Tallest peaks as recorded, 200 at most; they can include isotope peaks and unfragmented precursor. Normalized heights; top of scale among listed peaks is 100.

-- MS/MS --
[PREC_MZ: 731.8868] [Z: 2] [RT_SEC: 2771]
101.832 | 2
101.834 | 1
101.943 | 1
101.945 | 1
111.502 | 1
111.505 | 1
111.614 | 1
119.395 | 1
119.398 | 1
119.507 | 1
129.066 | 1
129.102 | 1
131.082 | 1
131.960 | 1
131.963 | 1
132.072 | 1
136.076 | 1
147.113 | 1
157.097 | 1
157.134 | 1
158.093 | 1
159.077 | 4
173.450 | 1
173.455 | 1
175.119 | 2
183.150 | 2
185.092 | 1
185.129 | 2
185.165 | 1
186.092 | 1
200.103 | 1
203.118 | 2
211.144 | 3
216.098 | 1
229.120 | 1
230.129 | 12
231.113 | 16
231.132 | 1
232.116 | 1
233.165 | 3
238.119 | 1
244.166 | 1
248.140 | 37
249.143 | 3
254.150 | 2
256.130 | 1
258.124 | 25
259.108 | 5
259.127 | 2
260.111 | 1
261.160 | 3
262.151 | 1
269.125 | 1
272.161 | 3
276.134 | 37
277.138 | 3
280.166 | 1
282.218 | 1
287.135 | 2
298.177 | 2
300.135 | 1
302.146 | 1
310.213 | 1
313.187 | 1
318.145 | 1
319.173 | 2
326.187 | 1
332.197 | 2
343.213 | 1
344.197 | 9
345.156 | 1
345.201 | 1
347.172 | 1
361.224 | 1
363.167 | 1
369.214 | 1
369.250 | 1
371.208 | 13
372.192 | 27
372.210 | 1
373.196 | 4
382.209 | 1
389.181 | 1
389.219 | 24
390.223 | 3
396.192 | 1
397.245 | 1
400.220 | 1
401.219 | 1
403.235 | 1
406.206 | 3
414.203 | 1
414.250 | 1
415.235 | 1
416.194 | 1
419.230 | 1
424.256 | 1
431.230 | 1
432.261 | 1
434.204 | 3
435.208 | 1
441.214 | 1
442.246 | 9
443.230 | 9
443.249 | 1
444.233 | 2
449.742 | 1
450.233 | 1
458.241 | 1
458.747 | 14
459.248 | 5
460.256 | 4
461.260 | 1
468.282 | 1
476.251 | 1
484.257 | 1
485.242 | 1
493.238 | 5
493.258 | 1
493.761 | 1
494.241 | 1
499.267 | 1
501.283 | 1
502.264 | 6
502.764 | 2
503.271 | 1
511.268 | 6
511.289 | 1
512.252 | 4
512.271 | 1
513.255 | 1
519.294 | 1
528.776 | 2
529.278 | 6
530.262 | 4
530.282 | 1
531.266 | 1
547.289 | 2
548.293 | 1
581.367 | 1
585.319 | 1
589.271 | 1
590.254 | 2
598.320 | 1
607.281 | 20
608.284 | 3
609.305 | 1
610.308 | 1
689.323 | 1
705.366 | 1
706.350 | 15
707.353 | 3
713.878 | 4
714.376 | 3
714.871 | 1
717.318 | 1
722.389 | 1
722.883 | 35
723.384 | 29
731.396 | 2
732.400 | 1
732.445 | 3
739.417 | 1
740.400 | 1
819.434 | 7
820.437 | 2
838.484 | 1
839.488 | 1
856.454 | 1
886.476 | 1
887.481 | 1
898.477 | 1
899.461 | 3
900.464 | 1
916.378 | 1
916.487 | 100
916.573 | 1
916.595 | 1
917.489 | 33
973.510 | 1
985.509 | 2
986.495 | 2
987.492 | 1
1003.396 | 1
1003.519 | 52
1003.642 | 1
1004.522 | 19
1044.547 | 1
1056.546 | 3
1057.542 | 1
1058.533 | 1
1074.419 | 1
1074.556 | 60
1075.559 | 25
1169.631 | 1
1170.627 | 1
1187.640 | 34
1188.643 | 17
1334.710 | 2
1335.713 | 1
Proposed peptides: {"QFIASPLVNSSGSR": "99%"}
Mods: none
Share of listed intensity explained: 86%
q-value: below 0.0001
From protein: Outer membrane porin (SMUL_0926, A0AA86AMI0)
Protein's organism: Sulfurospirillum multivorans
Order not fixed by the main ion series: none
Assignments: 131.082 = internal AS-CO, 157.097 = internal SP-CO, 157.134 = internal IA-CO, 158.093 = y1-NH3+, 159.077 = internal AS, 175.119 = y1+, 183.150 = internal PL-CO, 185.092 = internal SP, 185.129 = internal IA, 211.144 = internal PL, 233.165 = internal FI-CO, 238.119 = internal ASP-H2O, 248.140 = a2+, 249.143 = a2+ 13C, 254.150 = internal IAS-H2O, 256.130 = internal ASP, 258.124 = b2-H2O+, 259.108 = b2-NH3+, 259.127 = b2-H2O+ 13C, 260.111 = b2-NH3+ 13C, 261.160 = internal FI, 262.151 = y2+, 272.161 = internal IAS, 276.134 = b2+, 277.138 = b2+ 13C, 280.166 = internal SPL-H2O, 298.177 = internal SPL, 302.146 = y3-NH3+, 310.213 = internal PLV, 319.173 = y3+, 332.197 = internal FIA, 361.224 = a3+, 369.214 = internal IASP, 371.208 = b3-H2O+, 372.192 = b3-NH3+, 372.210 = b3-H2O+ 13C, 373.196 = b3-NH3+ 13C, 389.181 = y4-NH3+, 389.219 = b3+, 390.223 = b3+ 13C, 397.245 = internal SPLV, 401.219 = y8-H2O++, 406.206 = y4+, 419.230 = internal FIAS, 424.256 = internal PLVN, 442.246 = b4-H2O+, 443.230 = b4-NH3+, 443.249 = b4-H2O+ 13C, 444.233 = b4-NH3+ 13C, 449.742 = y9-H2O++, 450.233 = y9-NH3++, 458.747 = y9++, 459.248 = y9++ 13C, 493.238 = y5+, 493.258 = y10-H2O++, 493.761 = y10-H2O++ 13C, 494.241 = y5+ 13C, 502.264 = y10++, 502.764 = y10++ 13C, 503.271 = y10++ 13C2, 511.289 = internal PLVNS, 519.294 = a5+, 528.776 = y11-H2O++, 529.278 = b5-H2O+, 530.262 = b5-NH3+, 530.282 = b5-H2O+ 13C, 531.266 = b5-NH3+ 13C, 547.289 = b5+, 548.293 = b5+ 13C, 585.319 = y12-H2O++, 589.271 = y6-H2O+, 590.254 = y6-NH3+, 598.320 = internal PLVNSS, 607.281 = y6+, 608.284 = y6+ 13C, 689.323 = y7-NH3+, 706.350 = y7+, 707.353 = y7+ 13C, 722.883 = p-H2O++, 723.384 = p-H2O++ 13C, 739.417 = b7-H2O+, 740.400 = b7-NH3+, 819.434 = y8+, 820.437 = y8+ 13C, 838.484 = b8-H2O+, 839.488 = b8-H2O+ 13C, 898.477 = y9-H2O+, 899.461 = y9-NH3+, 900.464 = y9-NH3+ 13C, 916.487 = y9+, 917.489 = y9+ 13C, 985.509 = y10-H2O+, 986.495 = y10-NH3+, 987.492 = y10-NH3+ 13C, 1003.519 = y10+, 1004.522 = y10+ 13C, 1056.546 = y11-H2O+, 1057.542 = y11-H2O+ 13C, 1074.556 = y11+, 1075.559 = y11+ 13C, 1169.631 = y12-H2O+, 1170.627 = y12-H2O+ 13C, 1187.640 = y12+, 1188.643 = y12+ 13C, 1334.710 = y13+, 1335.713 = y13+ 13C

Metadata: Species in the dataset: Sulfurospirillum multivorans and Sulfurospirillum cavolei NBRC 109482. The digest was prepared with trypsin. Instrument: Orbitrap Fusion (fragmentation by HCD).